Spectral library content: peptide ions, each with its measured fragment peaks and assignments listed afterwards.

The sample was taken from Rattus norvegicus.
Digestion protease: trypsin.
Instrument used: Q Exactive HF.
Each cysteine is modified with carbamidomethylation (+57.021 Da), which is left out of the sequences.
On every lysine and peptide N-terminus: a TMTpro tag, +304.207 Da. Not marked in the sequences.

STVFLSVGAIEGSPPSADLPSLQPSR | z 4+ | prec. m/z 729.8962
* [110.071, 33]
* [120.081, 199] "imm(F)"
* [157.097, 75] "internal VG"
* [167.082, 30] "internal SP-H2O"
* [175.119, 80] "y1"
* [185.092, 60] "internal SP"
* [199.181, 44]
* [227.175, 26]
* [242.150, 24] "internal LQ"
* [243.134, 28] "internal IE"
* [244.129, 48] "internal SVG"
* [245.077, 62]
* [254.147, 23]
* [272.124, 22]
* [282.145, 31] "internal SPP"
* [299.137, 30]
* [299.172, 37]
* [330.181, 61]
* [342.178, 37] "y3-NH3"
* [353.182, 27] "internal PPSA"
* [359.204, 150] "y3"
* [371.157, 66] "internal EGSP"
* [387.272, 25]
* [406.263, 35]
* [412.220, 28]
* [412.255, 25]
* [416.177, 31]
* [426.235, 35] "internal PSLQ"
* [450.199, 22]
* [451.320, 26]
* [468.209, 295] "internal PPSAD"
* [484.237, 30] "internal PSADL"
* [487.263, 63] "y4"
* [493.294, 54] "b2"
* [500.357, 41]
* [519.346, 140]
* [553.299, 33]
* [564.367, 24] "a3"
* [574.354, 27] "b3-H2O"
* [581.293, 58] "internal PPSADL"
* [592.363, 359] "b3"
* [600.346, 75] "y5"
* [613.440, 22]
* [618.415, 240]
* [675.436, 122]
* [687.379, 143] "y6"
* [711.436, 27] "a4"
* [727.483, 42]
* [739.432, 526] "b4"
* [744.458, 45]
* [762.469, 94]
* [766.422, 23] "y7-H2O"
* [767.406, 27] "y7-NH3"
* [784.432, 1000] "y7"
* [801.480, 100]
* [808.452, 23]
* [814.515, 86]
* [819.490, 268]
* [834.468, 42]
* [835.471, 59]
* [852.515, 330] "b5"
* [894.549, 30]
* [897.516, 178] "y8"
* [911.567, 464]
* [912.570, 571]
* [918.559, 84]
* [921.537, 447] "b6-H2O"
* [933.537, 42]
* [934.540, 92]
* [939.548, 342] "b6"
* [992.610, 33]
* [1012.543, 98] "y9"
* [1015.576, 49]
* [1020.605, 193] "b7-H2O"
* [1024.652, 88]
* [1033.586, 85]
* [1038.618, 62] "b7"
* [1047.624, 69]
* [1077.628, 30] "b8-H2O"
* [1083.579, 84] "y10"
* [1087.586, 35]
* [1095.637, 247] "b8"
* [1153.695, 48]
* [1162.629, 156]
* [1166.675, 131] "b9"
* [1170.613, 92] "y11"
* [1232.705, 100]
* [1232.718, 90]
* [1249.649, 23] "y12-H2O"
* [1267.664, 254] "y12"
* [1269.729, 76]
* [1275.713, 49]
* [1279.758, 26] "b10"
* [1302.804, 23]
* [1345.802, 61]
* [1346.707, 61] "y13-H2O"
* [1364.718, 753] "y13"
* [1458.928, 109]
* [1508.774, 28] "y15"
* [1552.859, 32] "b13"
Probability: 0.99

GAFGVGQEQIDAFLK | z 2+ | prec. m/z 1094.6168
* [110.071, 80]
* [120.081, 70] "imm(F)"
* [136.076, 39]
* [138.055, 187]
* [156.077, 86]
* [168.066, 64]
* [175.119, 72]
* [181.061, 29]
* [186.076, 35]
* [204.087, 128]
* [230.170, 179]
* [232.177, 29]
* [233.180, 71]
* [262.086, 101]
* [274.092, 28]
* [305.214, 154] "intact tag"
* [323.225, 98]
* [333.123, 41]
* [348.257, 42]
* [362.236, 81] "b1"
* [366.139, 40]
* [376.252, 28]
* [388.288, 54]
* [404.283, 48]
* [405.278, 51] "a2"
* [418.298, 47]
* [433.273, 173] "b2"
* [435.271, 74]
* [447.165, 39]
* [451.320, 421] "y1"
* [517.367, 25]
* [550.299, 28]
* [552.345, 49] "a3"
* [560.250, 27]
* [564.404, 204] "y2"
* [580.341, 180] "b3"
* [623.345, 30]
* [637.363, 232] "b4"
* [663.383, 27]
* [708.436, 118] "a5"
* [711.472, 162] "y3"
* [734.415, 28]
* [736.432, 344] "b5"
* [763.380, 24]
* [769.454, 25]
* [782.509, 323] "y4"
* [793.452, 109] "b6"
* [810.482, 30]
* [821.454, 38]
* [875.461, 32]
* [893.516, 37] "a7"
* [897.536, 220] "y5"
* [921.510, 156] "b7"
* [1010.620, 98] "y6"
* [1040.056, 44]
* [1046.563, 156]
* [1050.554, 189] "b8"
* [1067.584, 30]
* [1087.586, 81]
* [1104.642, 43]
* [1137.676, 82]
* [1150.615, 33] "a9"
* [1172.605, 119]
* [1172.675, 27]
* [1178.612, 212] "b9"
* [1200.669, 62]
* [1251.601, 27]
* [1267.724, 75] "y8"
* [1270.584, 27]
* [1287.633, 155]
* [1291.696, 134] "b10"
* [1296.682, 41]
* [1300.744, 27]
* [1385.610, 25]
* [1386.699, 42]
* [1388.706, 33] "b11-H2O"
* [1395.787, 24] "y9"
* [1406.723, 304] "b11"
* [1443.726, 70]
* [1452.801, 166] "y10"
* [1477.762, 136] "b12"
* [1486.805, 104]
* [1530.757, 77]
* [1551.878, 33] "y11"
* [1595.832, 47]
* [1599.895, 33]
* [1605.802, 44]
* [1608.898, 77] "y12"
* [1624.830, 134] "b13"
* [1737.917, 88] "b14"
* [1755.957, 38] "y13"
* [1884.021, 28]
* [1956.050, 24]
* [1959.064, 25]
* [2010.073, 42]
* [2013.089, 48]
* [2027.091, 206]
* [2031.104, 402]
* [2170.211, 129]
* [2187.225, 1000]
Probability: 0.99

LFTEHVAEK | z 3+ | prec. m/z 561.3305
* [110.071, 1000] "imm(H)"
* [111.068, 13]
* [120.081, 28] "imm(F)"
* [136.076, 11]
* [143.118, 11]
* [209.140, 46] "internal HV-CO"
* [221.103, 22]
* [230.170, 49]
* [232.177, 14]
* [233.180, 28]
* [237.134, 26] "internal HV"
* [249.098, 17] "internal EH-H2O"
* [267.109, 35] "internal EH"
* [290.161, 10]
* [305.214, 68] "intact tag"
* [323.225, 28]
* [368.156, 13] "internal TEH"
* [388.288, 36]
* [390.304, 29] "a1"
* [418.298, 127] "b1"
* [443.759, 11]
* [451.320, 173] "y1"
* [564.403, 19]
* [565.367, 128] "b2"
* [580.362, 164] "y2"
* [619.374, 13]
* [622.388, 17]
* [633.389, 13] "y3-H2O"
* [638.420, 20] "a3"
* [648.403, 112] "b3-H2O"
* [651.400, 517] "y3"
* [666.415, 172] "b3"
* [699.411, 12]
* [750.469, 188] "y4"
* [751.427, 24]
* [767.462, 122] "a4"
* [770.447, 11]
* [772.379, 11]
* [777.447, 112] "b4-H2O"
* [795.457, 946] "b4"
* [871.447, 14]
* [883.532, 14]
* [887.528, 65] "y5"
* [888.484, 20]
* [904.521, 105] "a5"
* [914.505, 58] "b5-H2O"
* [932.516, 377] "b5"
* [1003.591, 18] "a6"
* [1031.583, 49] "b6"
* [1076.545, 10]
* [1102.621, 34] "b7"
* [1231.661, 14] "b8"
* [1361.704, 25]
* [1367.728, 20]
* [1371.743, 14]
* [1373.739, 13]
* [1521.839, 42]
* [1525.855, 85]
* [1681.983, 30] "parent"
Probability: 0.99

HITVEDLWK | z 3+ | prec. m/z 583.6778
* [110.071, 151] "imm(H)"
* [120.081, 89]
* [136.076, 31]
* [141.102, 29]
* [159.092, 303] "imm(W)"
* [170.060, 44]
* [173.128, 156] "internal TV-CO"
* [175.119, 26]
* [183.113, 21] "internal TV-H2O"
* [186.087, 19]
* [187.144, 25] "internal IT-CO"
* [197.128, 27] "internal IT-H2O"
* [201.123, 161] "internal TV"
* [207.643, 69]
* [215.139, 38] "internal IT"
* [221.128, 20]
* [221.640, 117] "b1++"
* [227.066, 20] "internal ED-H2O"
* [229.118, 47] "internal VE"
* [230.170, 91]
* [232.177, 17]
* [233.180, 44]
* [245.077, 49] "internal ED"
* [248.194, 16]
* [305.214, 146] "intact tag"
* [319.202, 20] "y2++"
* [323.225, 83]
* [330.166, 22] "internal TVE"
* [344.145, 80] "internal VED"
* [348.257, 17]
* [362.236, 17]
* [376.252, 34]
* [388.289, 80]
* [404.283, 18]
* [414.279, 152] "a1"
* [418.299, 22]
* [440.283, 38]
* [442.273, 929] "b1"
* [442.762, 100] "b5++"
* [445.193, 53] "internal TVED"
* [450.317, 25]
* [451.320, 968] "y1"
* [461.304, 24]
* [477.263, 25]
* [489.336, 70]
* [506.329, 22]
* [508.342, 74]
* [527.363, 107] "a2"
* [533.323, 16]
* [546.283, 16]
* [548.337, 18]
* [555.357, 479] "b2"
* [560.373, 72]
* [564.295, 58]
* [564.404, 26]
* [573.314, 27]
* [610.402, 55]
* [612.379, 118]
* [619.373, 28]
* [620.373, 193] "y2-NH3"
* [628.410, 35] "a3"
* [636.400, 43]
* [637.399, 1000] "y2"
* [645.353, 29]
* [656.405, 922] "b3"
* [674.417, 60]
* [677.379, 28]
* [683.452, 27]
* [692.353, 22]
* [705.422, 26]
* [709.468, 128]
* [711.447, 33]
* [727.479, 73] "a4"
* [737.463, 194] "b4-H2O"
* [743.438, 99]
* [750.484, 151] "y3"
* [755.474, 185] "b4"
* [760.416, 21]
* [761.451, 103]
* [778.425, 33]
* [844.421, 17]
* [856.521, 47] "a5"
* [865.510, 149] "y4"
* [884.517, 52] "b5"
* [955.517, 24]
* [976.544, 38] "y5-H2O"
* [981.533, 116] "b6-H2O"
* [994.553, 93] "y5"
* [999.543, 977] "b6"
* [1084.635, 22] "a7"
* [1093.625, 31] "y6"
* [1099.618, 87]
* [1112.628, 59] "b7"
* [1166.714, 22]
* [1208.631, 15]
* [1212.700, 33]
* [1327.728, 41]
* [1440.812, 30]
* [1553.907, 20]
* [1592.899, 18]
Probability: 0.99

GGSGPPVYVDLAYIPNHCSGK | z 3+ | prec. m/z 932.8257
* [110.071, 73] "imm(H)"
* [136.076, 163] "imm(Y)"
* [155.081, 12] "internal GP"
* [212.103, 14] "internal PN"
* [229.118, 12] "internal DL"
* [230.170, 36]
* [233.180, 12]
* [235.144, 14] "internal VY-CO"
* [263.139, 17] "internal VY"
* [294.181, 12] "internal PPV"
* [298.096, 14] "internal HC"
* [300.155, 18] "internal DLA"
* [305.214, 29] "intact tag"
* [323.225, 11]
* [349.162, 31] "internal PNH"
* [362.236, 17] "b1"
* [378.166, 133] "internal YVD"
* [388.289, 16]
* [419.257, 19] "b2"
* [451.320, 55] "y1"
* [457.246, 12] "internal PPVY"
* [463.219, 12] "internal DLAY"
* [506.290, 49] "b3"
* [508.342, 69] "y2"
* [509.193, 17] "internal PNHC"
* [534.320, 14]
* [543.277, 13] "y7-H2O++"
* [563.311, 202] "b4"
* [574.287, 16] "internal PVYVD"
* [580.362, 14]
* [595.374, 146] "y3"
* [660.363, 105] "b5"
* [663.362, 31]
* [671.340, 47] "internal PPVYVD"
* [700.369, 11]
* [709.388, 27]
* [720.385, 29]
* [728.362, 14]
* [732.383, 28]
* [755.404, 212] "y4"
* [757.416, 130] "b6"
* [789.516, 29]
* [799.352, 12]
* [806.456, 18]
* [828.490, 107] "a7"
* [831.455, 51]
* [849.428, 36]
* [855.482, 17]
* [856.485, 782] "b7"
* [862.504, 11]
* [874.395, 19]
* [892.463, 228] "y5"
* [920.465, 24]
* [943.422, 56]
* [946.434, 15]
* [947.438, 17]
* [948.439, 54]
* [972.452, 24]
* [989.478, 17] "y6-NH3"
* [991.554, 34] "a8"
* [1003.502, 40]
* [1006.506, 87] "y6"
* [1016.486, 38]
* [1017.475, 13]
* [1019.549, 577] "b8"
* [1060.529, 15]
* [1068.522, 21]
* [1074.539, 32]
* [1085.549, 17] "y7-H2O"
* [1086.533, 142] "y7-NH3"
* [1092.549, 12] "b18-H2O++"
* [1103.559, 1000] "y7"
* [1118.617, 237] "b9"
* [1120.684, 15]
* [1199.623, 18] "y8-NH3"
* [1216.643, 150] "y8"
* [1224.588, 13]
* [1233.644, 386] "b10"
* [1243.614, 14]
* [1299.672, 16]
* [1318.719, 34]
* [1346.728, 137] "b11"
* [1379.708, 68] "y9"
* [1417.766, 123] "b12"
* [1450.744, 45] "y10"
* [1552.834, 25] "a13"
* [1563.827, 33] "y11"
* [1580.829, 101] "b13"
* [1678.853, 20] "y12"
* [1693.913, 54] "b14"
* [1965.162, 21]
* [2234.160, 15] "y17"
* [2253.115, 23]
* [2340.145, 12]
* [2619.309, 13]
* [2623.321, 21]
* [2636.318, 48]
* [2640.339, 109]
* [2779.440, 12]
* [2796.446, 73]
Probability: 0.99

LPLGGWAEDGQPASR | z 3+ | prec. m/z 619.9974
* [110.071, 655]
* [120.081, 875]
* [136.076, 240]
* [155.082, 37]
* [158.092, 48] "y1-NH3"
* [159.092, 650] "imm(W)"
* [173.092, 35]
* [175.119, 269] "y1"
* [183.149, 78]
* [187.086, 47]
* [199.108, 70]
* [201.087, 36]
* [211.144, 36]
* [212.103, 36]
* [223.155, 45]
* [227.103, 77]
* [230.170, 146]
* [233.180, 47]
* [251.151, 48]
* [288.203, 156]
* [305.215, 214] "intact tag"
* [323.225, 321]
* [348.257, 48]
* [388.288, 123]
* [390.304, 112] "a1"
* [413.214, 81] "y4-NH3"
* [417.247, 40]
* [418.299, 781] "b1"
* [430.241, 293] "y4"
* [432.773, 37]
* [440.284, 54]
* [446.770, 53]
* [451.320, 519]
* [457.252, 389]
* [487.295, 43]
* [489.816, 34]
* [515.352, 86] "b2"
* [531.383, 85]
* [548.374, 71]
* [549.340, 54]
* [552.369, 40]
* [564.405, 128]
* [572.279, 113]
* [615.321, 381] "y6"
* [628.436, 162] "b3"
* [669.445, 83]
* [685.458, 92] "b4"
* [696.411, 55]
* [718.443, 54]
* [720.350, 206]
* [730.348, 110] "y7"
* [731.351, 184]
* [741.422, 51]
* [742.479, 235] "b5"
* [743.482, 371]
* [756.477, 122]
* [803.404, 51]
* [824.394, 49]
* [825.450, 79]
* [842.379, 40]
* [848.535, 49]
* [849.389, 41]
* [850.394, 98]
* [859.390, 101] "y8"
* [860.393, 250]
* [865.541, 184]
* [871.539, 44]
* [875.526, 96]
* [893.536, 224]
* [910.554, 79] "b6-H2O"
* [929.562, 58]
* [930.428, 77] "y9"
* [931.430, 215]
* [946.446, 53]
* [947.449, 164]
* [954.493, 117]
* [957.495, 67]
* [979.627, 77]
* [1006.620, 245]
* [1012.527, 38]
* [1063.514, 41]
* [1067.537, 86]
* [1080.552, 410]
* [1080.654, 36]
* [1085.567, 1000]
* [1106.693, 88]
* [1111.559, 107]
* [1113.659, 39]
* [1203.704, 38]
* [1205.676, 34]
* [1221.719, 678]
* [1241.690, 930]
* [1290.720, 50]
* [1332.780, 47]
* [1356.789, 121]
* [1360.772, 50]
* [1384.778, 62]
* [1433.789, 77]
* [1599.832, 50]
* [1693.873, 63]
Probability: 0.99